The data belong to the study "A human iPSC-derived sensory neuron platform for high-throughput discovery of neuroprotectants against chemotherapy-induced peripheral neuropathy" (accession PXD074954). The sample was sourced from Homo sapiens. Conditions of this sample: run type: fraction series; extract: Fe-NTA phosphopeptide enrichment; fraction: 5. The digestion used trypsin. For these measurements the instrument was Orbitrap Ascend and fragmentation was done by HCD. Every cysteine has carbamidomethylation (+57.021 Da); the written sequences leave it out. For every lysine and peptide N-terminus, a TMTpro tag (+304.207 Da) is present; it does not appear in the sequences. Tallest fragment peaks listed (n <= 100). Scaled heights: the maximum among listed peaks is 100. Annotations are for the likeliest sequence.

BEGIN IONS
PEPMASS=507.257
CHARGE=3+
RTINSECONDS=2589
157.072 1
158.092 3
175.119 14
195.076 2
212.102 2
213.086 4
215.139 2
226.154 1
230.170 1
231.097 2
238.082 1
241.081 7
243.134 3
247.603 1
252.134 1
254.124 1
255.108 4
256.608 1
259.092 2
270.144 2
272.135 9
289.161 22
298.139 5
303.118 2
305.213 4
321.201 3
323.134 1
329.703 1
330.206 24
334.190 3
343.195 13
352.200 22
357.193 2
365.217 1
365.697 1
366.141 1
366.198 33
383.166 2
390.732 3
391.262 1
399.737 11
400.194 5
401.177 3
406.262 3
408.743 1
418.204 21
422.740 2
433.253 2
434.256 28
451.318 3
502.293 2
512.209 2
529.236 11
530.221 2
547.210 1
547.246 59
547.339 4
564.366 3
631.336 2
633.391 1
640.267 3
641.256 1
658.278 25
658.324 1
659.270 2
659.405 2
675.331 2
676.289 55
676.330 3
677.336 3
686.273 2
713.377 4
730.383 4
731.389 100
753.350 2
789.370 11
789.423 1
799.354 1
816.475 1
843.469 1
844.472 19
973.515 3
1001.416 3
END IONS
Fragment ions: 158.092 (y1-NH3+) | 175.119 (y1+) | 215.139 (int LE-CO) | 231.097 (int EE-CO) | 241.081 (int EE-H2O) | 243.134 (int LE) | 259.092 (int EE) | 272.135 (y2-NH3+) | 289.161 (y2+) | 298.139 (int LS(-h2o)D) | 305.213 (whole tag) | 400.194 (y3-H2O+) | 401.177 (y3-NH3+) | 406.262 (a1+) | 418.204 (y3+) | 434.256 (b1+) | 529.236 (y4-H2O+) | 530.221 (y4-NH3+) | 547.246 (y4+) | 547.339 (b2+) | 658.278 (y5-H2O+) | 676.289 (y5+) | 713.377 (b4-H2O+) | 731.389 (b4+) | 789.370 (y6+) | 816.475 (a5+) | 844.472 (b5+) | 973.515 (b6+)
Rank 1: ELS(-h2o)DLEEENR (0.85) or anything else (0.15)
Mods: dehydration on S3
Chemical formula: C57[13C]7H103N15[15N]2O25
Calculated monoisotopic mass: 1518.7487 Da
Explained intensity: 68%
Backbone bonds with an ion: 8 of 9
Protein's organism: Homo sapiens
Residues the ladder does not order: S3-D4